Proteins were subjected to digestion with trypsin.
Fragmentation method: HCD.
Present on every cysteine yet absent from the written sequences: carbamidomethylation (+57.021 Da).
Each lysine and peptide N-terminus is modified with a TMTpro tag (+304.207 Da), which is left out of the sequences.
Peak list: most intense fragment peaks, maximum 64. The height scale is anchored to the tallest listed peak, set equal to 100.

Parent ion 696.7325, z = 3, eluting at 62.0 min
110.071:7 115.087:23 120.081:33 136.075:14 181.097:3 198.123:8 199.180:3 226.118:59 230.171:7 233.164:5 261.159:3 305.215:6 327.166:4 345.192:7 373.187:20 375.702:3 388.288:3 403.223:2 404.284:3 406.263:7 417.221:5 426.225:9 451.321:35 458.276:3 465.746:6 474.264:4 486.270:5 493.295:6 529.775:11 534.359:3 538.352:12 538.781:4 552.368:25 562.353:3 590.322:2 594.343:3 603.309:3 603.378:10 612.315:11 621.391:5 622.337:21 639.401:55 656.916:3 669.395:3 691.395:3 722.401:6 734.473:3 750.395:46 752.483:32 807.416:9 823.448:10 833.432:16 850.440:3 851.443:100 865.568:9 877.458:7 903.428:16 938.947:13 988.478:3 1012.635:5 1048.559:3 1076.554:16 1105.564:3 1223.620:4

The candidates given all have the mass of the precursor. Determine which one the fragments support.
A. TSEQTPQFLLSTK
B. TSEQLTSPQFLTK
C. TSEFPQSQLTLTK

Answer: A (TSEQTPQFLLSTK).

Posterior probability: 99%
Marked peaks: [(120.081, "F immonium"), (198.123, "int. PQ-CO"), (226.118, "int. PQ"), (233.164, "int. FL-CO"), (261.159, "int. FL"), (305.215, "intact tag"), (327.166, "int. QTP"), (373.187, "int. PQF"), (406.263, "b1+"), (451.321, "y1+"), (486.270, "int. PQFL"), (493.295, "b2+"), (534.359, "y2-H2O+"), (552.368, "y2+"), (594.343, "a3+"), (621.391, "y3-H2O+"), (622.337, "b3+"), (639.401, "y3+"), (722.401, "a4+"), (734.473, "y4-H2O+"), (750.395, "b4+"), (752.483, "y4+"), (823.448, "a5+"), (833.432, "b5-H2O+"), (851.443, "b5+"), (865.568, "y5+"), (1012.635, "y6+"), (1048.559, "a7+"), (1076.554, "b7+"), (1223.620, "b8+")]